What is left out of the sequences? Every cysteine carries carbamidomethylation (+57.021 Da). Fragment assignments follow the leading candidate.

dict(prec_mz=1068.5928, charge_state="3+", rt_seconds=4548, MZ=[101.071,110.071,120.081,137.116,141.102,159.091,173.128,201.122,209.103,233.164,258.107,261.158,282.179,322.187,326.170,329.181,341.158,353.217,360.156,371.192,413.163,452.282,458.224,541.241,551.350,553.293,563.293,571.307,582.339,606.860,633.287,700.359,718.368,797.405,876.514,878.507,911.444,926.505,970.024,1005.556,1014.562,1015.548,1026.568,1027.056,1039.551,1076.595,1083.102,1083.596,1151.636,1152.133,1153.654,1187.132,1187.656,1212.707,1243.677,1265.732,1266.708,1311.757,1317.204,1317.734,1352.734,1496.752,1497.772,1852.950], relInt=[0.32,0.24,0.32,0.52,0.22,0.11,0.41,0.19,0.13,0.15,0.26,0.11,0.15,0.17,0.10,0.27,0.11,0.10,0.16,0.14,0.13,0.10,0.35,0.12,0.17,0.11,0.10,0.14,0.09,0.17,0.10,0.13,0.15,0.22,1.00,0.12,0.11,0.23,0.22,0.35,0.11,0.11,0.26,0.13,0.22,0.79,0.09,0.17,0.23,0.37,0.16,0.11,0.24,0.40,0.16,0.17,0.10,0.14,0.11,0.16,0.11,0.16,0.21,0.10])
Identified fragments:
  101.071 immonium Q
  110.071 immonium H
  120.081 immonium F
  159.091 immonium W
  173.128 a2
  201.122 b2
  209.103 internal-AH
  233.164 internal-LF-CO
  258.107 internal-QE
  261.158 internal-LF
  282.179 y2
  322.187 internal-LAH
  326.170 internal-EPV
  329.181 b3
  341.158 internal-PWG
  353.217 y3
  371.192 internal-LQE
  452.282 y4
  458.224 b4
  541.241 internal-PWGAE
  551.350 y5
  553.293 b5-H2O
  571.307 b5
  606.860 y11++
  700.359 b6-H2O
  718.368 b6
  876.514 y8
  926.505 y17++
  970.024 y18++
  1005.556 y9
  1026.568 y19++
  1039.551 b9
  1076.595 y10
  1083.102 y20++
  1083.596 y20++ M+1
  1151.636 y21++
  1152.133 y21++ M+1
  1187.132 y22++
  1212.707 y11
  1243.677 y23++
  1265.732 b11
  1311.757 y12
  1352.734 b12
Proposed peptide: SLQELFLAHILSPWGAEVK[Label:13C(6)15N(2)]AEPVEVVAPR[Label:13C(6)15N(4)]
Assignment confidence: very strong
Could also be: nothing close
Modifications: a heavy SILAC label on K19 and a heavy SILAC label on R29; Elemental formula: C136[13C]12H233N31[15N]6O41; Calculated monoisotopic mass: 3202.7509 Da; Matched intensity: 74%; Bonds covered: 20 of 28; Taxon: Homo sapiens; Precursor neutral mass: 3202.757 Da

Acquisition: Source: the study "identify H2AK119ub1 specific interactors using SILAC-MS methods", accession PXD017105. Organism: Homo sapiens. The sample: strain: HEK293T; material: nuclear extract pull-down; extract: mononucleosome pull-down, in-gel digest; bait: H2AK119ub1 mononucleosome and unmodified H2A mononucleosome mixed. Proteolysis was carried out with trypsin. Mass spectrometer: Q Exactive. Fragmentation method: HCD.